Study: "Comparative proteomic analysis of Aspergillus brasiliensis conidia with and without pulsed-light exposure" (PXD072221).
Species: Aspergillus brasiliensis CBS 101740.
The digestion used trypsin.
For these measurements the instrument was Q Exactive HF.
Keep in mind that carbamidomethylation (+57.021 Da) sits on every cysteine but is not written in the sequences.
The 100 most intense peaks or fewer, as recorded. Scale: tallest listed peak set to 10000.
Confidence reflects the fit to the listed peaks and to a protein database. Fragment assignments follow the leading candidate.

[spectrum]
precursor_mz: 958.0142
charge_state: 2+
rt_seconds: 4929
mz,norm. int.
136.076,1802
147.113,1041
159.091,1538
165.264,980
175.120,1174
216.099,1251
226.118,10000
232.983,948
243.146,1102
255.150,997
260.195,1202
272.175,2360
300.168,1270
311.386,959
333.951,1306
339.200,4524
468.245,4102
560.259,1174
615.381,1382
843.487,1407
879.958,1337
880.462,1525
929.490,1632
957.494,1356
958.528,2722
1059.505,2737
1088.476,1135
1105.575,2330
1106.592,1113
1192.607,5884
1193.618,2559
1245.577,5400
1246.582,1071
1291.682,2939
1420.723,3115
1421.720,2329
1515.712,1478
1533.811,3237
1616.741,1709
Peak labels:
- 1192.607: y11
- 339.200: int. PQI
- 468.245: int. PQIE
- 1533.811: y14
- 1420.723: y13
- 1291.682: y12
- 1193.618: y11 13C
- 1105.575: y10
- 1421.720: y13 13C
- 929.490: y17^2
- 880.462: y16^2 13C
- 843.487: y8
- 615.381: y6
- 879.958: y16^2
- 260.195: y2
- 147.113: y1
Interpretation: GVPQIEVSFDLDANGILK, very high
PTMs: none
Chemical formula: C86H139N21O28
Calculated monoisotopic mass: 1914.0098 Da
Matched intensity: 47%
Cleavages seen: 11 of 17
Species: Aspergillus brasiliensis
Measured neutral mass: 1914.014 Da